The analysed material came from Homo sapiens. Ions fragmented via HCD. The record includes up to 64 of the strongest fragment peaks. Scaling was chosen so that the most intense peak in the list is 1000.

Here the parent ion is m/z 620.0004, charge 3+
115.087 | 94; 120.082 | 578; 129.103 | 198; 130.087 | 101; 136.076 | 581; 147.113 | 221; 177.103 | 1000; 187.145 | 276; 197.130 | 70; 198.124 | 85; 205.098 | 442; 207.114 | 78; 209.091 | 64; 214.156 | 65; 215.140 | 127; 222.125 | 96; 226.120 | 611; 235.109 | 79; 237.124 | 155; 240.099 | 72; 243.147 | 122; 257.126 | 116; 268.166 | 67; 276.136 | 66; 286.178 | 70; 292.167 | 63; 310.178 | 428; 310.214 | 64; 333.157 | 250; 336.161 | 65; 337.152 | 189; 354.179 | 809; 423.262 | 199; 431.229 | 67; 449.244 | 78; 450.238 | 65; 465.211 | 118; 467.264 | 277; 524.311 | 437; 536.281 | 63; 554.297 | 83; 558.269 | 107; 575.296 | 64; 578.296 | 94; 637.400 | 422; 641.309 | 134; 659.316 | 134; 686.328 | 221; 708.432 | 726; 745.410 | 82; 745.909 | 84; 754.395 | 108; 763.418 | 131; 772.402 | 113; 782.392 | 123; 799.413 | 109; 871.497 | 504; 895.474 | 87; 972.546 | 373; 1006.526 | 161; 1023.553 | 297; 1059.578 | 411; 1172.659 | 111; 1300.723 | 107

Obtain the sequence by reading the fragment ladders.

From precursor m/z 620.0004 and charge 3+, the neutral mass comes to 1856.979 Da.

Reading from the C-terminal end, the y series starts at water plus a proton (19.018):
y1 147.113: +128.095 = K
y2 310.178: +163.065 = Y
y3 423.262: +113.084 = L/I
y4 524.311: +101.049 = T
y5 637.400: +113.089 = L/I
y6 708.432: +71.032 = A
y7 871.497: +163.065 = Y
y8 972.546: +101.049 = T
y9 1059.578: +87.032 = S
y10 1172.659: +113.081 = L/I
y11 1300.723: +128.064 = Q
Remainder from the last y ion to MH+: 557.26 = an unresolved gap

For the b series, read from the N-terminus and start from a proton (1.007):
b2 205.098: +204.091 = a gap consistent with F + G
b3 333.157: +128.059 = Q
b5 558.269: +225.112 = a gap consistent with P + Q
b6 686.328: +128.059 = Q
b7 799.413: +113.085 = L/I

Putting the steps together: (204.091 Da)Q(225.112 Da)QLSTYALTLYK. This is not a full sequence. L is written for L/I.

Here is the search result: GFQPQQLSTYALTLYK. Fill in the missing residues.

204.091 = GF (calculated 204.090)
225.112 = PQ (calculated 225.111)
Its calculated mass is 1856.967 Da, and the precursor gives 1856.979.

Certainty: almost certain, 99%
Annotation:
mz,ion
177.103,a2+
354.179,internal QPQ
708.432,y6+
226.120,internal QP
136.076,immonium Y
120.082,immonium F
871.497,y7+
205.098,b2+
524.311,y4+
310.178,y2+
637.400,y5+
1059.578,y9+
972.546,y8+
467.264,internal PQQL
187.145,internal LT-CO
333.157,b3+
147.113,y1+
686.328,b6+
423.262,y3+
129.103,y1-H2O+
763.418,y13++
215.140,internal LT
782.392,b7-NH3+
257.126,internal QQ
1172.659,y10+
799.413,b7+
558.269,b5+
1300.723,y11+
130.087,y1-NH3+
198.124,internal QP-CO
554.297,internal PQQLS
235.109,internal YA
207.114,internal YA-CO
449.244,internal TYAL
197.130,internal LT-H2O
286.178,internal ALT
268.166,internal ALT-H2O
276.136,internal FQ
292.167,y2-H2O+